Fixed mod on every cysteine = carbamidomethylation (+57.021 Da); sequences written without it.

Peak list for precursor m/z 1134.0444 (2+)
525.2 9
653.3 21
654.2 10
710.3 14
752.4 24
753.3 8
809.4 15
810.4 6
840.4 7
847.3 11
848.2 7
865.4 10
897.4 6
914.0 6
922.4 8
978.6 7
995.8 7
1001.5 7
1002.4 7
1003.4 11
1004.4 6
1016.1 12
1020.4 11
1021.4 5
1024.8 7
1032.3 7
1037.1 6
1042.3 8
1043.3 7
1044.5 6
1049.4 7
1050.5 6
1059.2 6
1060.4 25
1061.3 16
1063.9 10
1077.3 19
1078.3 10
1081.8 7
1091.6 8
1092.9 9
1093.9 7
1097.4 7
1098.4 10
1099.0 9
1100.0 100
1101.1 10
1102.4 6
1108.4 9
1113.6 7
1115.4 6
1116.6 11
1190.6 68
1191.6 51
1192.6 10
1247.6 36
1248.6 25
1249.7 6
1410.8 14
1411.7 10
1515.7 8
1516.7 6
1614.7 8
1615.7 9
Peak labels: no assignments
Top candidate: unidentified
Observed mass: 2266.074 Da

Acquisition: The proteins had been digested by trypsin. Fragmentation technique: CID. Low-resolution MS/MS; allow 0.5 m/z on fragment masses.